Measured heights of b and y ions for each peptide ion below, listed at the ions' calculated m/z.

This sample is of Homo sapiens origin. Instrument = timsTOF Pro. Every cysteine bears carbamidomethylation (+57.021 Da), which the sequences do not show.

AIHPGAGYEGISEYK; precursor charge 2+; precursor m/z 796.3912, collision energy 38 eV
310.18  42.4% [y(2)]
322.19  100.0% [b(3)]
526.25  41.4% [y(4)]
639.33  10.1% [y(5)]
767.38  43.4% [b(8)]
1066.53  11.1% [b(11)]
1270.59  10.1% [y(12)]
1282.61  10.1% [b(13)]

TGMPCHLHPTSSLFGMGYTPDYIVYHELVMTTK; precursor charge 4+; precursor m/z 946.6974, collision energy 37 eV
248.16  46.2% [y(2)]
290.12  25.5% [b(3)]
480.25  58.5% [y(4)]
561.29  48.1% [y(9)(2+)]
579.32  47.2% [y(5)]
610.27  24.5% [b(11)(2+)]
610.82  40.6% [y(10)(2+)]
653.79  38.7% [b(12)(2+)]
710.33  35.8% [b(13)(2+)]
748.89  50.9% [y(12)(2+)]
783.86  10.4% [b(14)(2+)]
812.37  69.8% [b(15)(2+)]
854.93  19.8% [y(14)(2+)]
877.89  19.8% [b(16)(2+)]
905.46  20.8% [y(15)(2+)]
934.40  60.4% [b(8)]
986.99  33.0% [y(16)(2+)]
987.94  41.5% [b(18)(2+)]
1015.50  65.1% [y(17)(2+)]
1038.46  44.3% [b(19)(2+)]
1081.02  23.6% [y(18)(2+)]
1109.53  100.0% [y(19)(2+)]
1144.50  22.6% [b(21)(2+)]
1183.07  60.4% [y(20)(2+)]
1226.03  39.6% [b(22)(2+)]
1282.57  56.6% [b(23)(2+)]

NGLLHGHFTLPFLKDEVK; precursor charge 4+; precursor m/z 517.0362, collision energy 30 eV
246.18  52.6% [y(2)]
488.28  64.9% [y(8)(2+)]
490.25  100.0% [y(4)]
592.32  47.4% [b(6)]
618.35  14.3% [y(5)]
668.88  26.6% [y(11)(2+)]
729.38  31.8% [b(7)]
731.43  68.2% [y(6)]
788.44  13.6% [b(14)(2+)]
878.50  20.1% [y(7)]
975.55  25.3% [y(8)]

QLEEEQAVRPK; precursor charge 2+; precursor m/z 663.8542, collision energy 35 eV
371.19  35.0% [b(3)]
400.27  100.0% [y(3)]
499.34  52.5% [y(4)]
570.37  47.5% [y(5)]
629.28  38.7% [b(5)]
698.43  32.5% [y(6)]
827.47  16.2% [y(7)]
956.52  27.5% [y(8)]
1085.56  72.5% [y(9)]

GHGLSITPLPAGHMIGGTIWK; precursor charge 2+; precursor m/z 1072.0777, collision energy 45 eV
365.19  85.7% [b(4)]
452.23  19.6% [b(5)]
565.31  96.4% [b(6)]
661.37  42.8% [y(6)]
666.36  100.0% [b(7)]
1267.66  48.2% [y(12)]
1369.70  37.5% [b(14)]
1578.85  62.5% [y(15)]

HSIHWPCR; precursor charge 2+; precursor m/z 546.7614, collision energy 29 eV
225.10  100.0% [b(2)]
432.20  27.3% [y(3)]
618.28  36.4% [y(4)]
661.32  23.2% [b(5)]
755.34  10.1% [y(5)]
758.37  50.5% [b(6)]
868.42  57.6% [y(6)]
955.46  12.1% [y(7)]

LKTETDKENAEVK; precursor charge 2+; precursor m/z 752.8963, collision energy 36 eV
242.19  100.0% [b(2)]
246.18  30.9% [y(2)]
343.23  22.3% [b(3)]
375.22  26.6% [y(3)]
446.26  24.5% [y(4)]
472.28  50.0% [b(4)]
560.30  71.3% [y(5)]
573.32  31.9% [b(5)]
688.35  29.8% [b(6)]
689.35  52.1% [y(6)]
816.45  40.4% [b(7)]
817.44  56.4% [y(7)]
932.47  83.0% [y(8)]
945.49  43.6% [b(8)]
1033.52  58.5% [y(9)]
1059.53  24.5% [b(9)]
1162.56  10.6% [y(10)]
1259.61  10.6% [b(11)]
1263.61  64.9% [y(11)]
1358.68  46.8% [b(12)]

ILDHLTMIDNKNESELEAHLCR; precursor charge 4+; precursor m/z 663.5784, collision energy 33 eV
240.13  19.1% [b(4)(2+)]
293.15  23.3% [y(4)(2+)]
328.67  24.3% [y(5)(2+)]
335.15  50.7% [y(2)]
342.20  40.6% [b(3)]
393.19  13.5% [y(6)(2+)]
448.23  100.0% [y(3)]
449.73  20.8% [y(7)(2+)]
479.26  53.5% [b(4)]
514.25  11.8% [y(8)(2+)]
557.77  27.8% [y(9)(2+)]
585.29  72.6% [y(4)]
592.35  44.4% [b(5)]
622.29  54.5% [y(10)(2+)]
647.84  15.3% [b(11)(2+)]
656.33  84.4% [y(5)]
679.31  52.1% [y(11)(2+)]
693.39  23.3% [b(6)]
743.36  13.9% [y(12)(2+)]
785.37  27.4% [y(6)]
800.38  12.5% [y(13)(2+)]
812.90  16.3% [b(14)(2+)]
824.43  30.6% [b(7)]
857.89  23.6% [y(14)(2+)]
877.42  17.0% [b(15)(2+)]
898.46  30.2% [y(7)]
914.44  8.3% [y(15)(2+)]
933.97  10.8% [b(16)(2+)]
937.52  18.1% [b(8)]
979.96  19.8% [y(16)(2+)]
998.49  13.2% [b(17)(2+)]
1027.50  19.4% [y(8)]
1030.48  15.3% [y(17)(2+)]
1052.54  18.4% [b(9)]
1087.02  16.0% [y(18)(2+)]
1114.53  19.8% [y(9)]
1155.55  3.5% [y(19)(2+)]
1166.59  8.0% [b(10)]
1243.57  16.3% [y(10)]

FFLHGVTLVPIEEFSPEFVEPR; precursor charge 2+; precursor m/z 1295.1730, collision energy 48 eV
272.17  94.6% [y(2)]
408.23  100.0% [b(3)]
545.29  46.4% [b(4)]
602.31  41.1% [b(5)]
701.38  96.4% [b(6)]
802.42  17.9% [b(7)]
1014.58  89.3% [b(9)]
1575.77  37.5% [y(13)]